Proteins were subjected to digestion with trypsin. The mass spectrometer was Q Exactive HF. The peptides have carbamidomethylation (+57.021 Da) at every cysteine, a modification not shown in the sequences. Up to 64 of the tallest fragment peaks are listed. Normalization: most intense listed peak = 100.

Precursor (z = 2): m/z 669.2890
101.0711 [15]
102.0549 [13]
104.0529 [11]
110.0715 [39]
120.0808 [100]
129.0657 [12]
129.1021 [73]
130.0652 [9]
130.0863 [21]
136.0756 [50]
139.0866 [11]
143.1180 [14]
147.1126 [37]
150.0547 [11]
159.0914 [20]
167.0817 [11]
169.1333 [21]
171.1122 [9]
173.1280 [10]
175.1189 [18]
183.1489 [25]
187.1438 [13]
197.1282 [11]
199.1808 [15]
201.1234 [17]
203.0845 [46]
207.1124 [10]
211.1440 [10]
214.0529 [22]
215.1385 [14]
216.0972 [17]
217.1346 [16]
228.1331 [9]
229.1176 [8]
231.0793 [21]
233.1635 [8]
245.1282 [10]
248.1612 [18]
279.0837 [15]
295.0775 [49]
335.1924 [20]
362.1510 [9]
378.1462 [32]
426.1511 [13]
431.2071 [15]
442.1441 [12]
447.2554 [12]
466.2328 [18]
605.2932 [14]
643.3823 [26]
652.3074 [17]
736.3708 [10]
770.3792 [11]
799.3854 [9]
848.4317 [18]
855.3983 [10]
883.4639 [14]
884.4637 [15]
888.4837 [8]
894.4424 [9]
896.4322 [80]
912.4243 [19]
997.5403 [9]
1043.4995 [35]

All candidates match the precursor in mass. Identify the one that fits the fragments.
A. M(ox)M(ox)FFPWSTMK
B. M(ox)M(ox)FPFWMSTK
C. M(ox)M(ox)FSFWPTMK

The answer is M(ox)M(ox)FPFWMSTK, option B.

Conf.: high
What each peak is: 120.0808: Imm-F, 896.4322: y7, 129.1021: y1-H2O, 295.0775: b2, 147.1126: y1, 1043.4995: y8, 378.1462: b3-CH4SO, 130.0863: y1-NH3, 231.0793: b2-CH4SO, 159.0914: Imm-W, 335.1924: y3, 248.1612: y2, 466.2328: y4, 652.3074: y5, 431.2071: internal PFW, 442.1441: b3, 104.0529: Imm-M, 799.3854: y6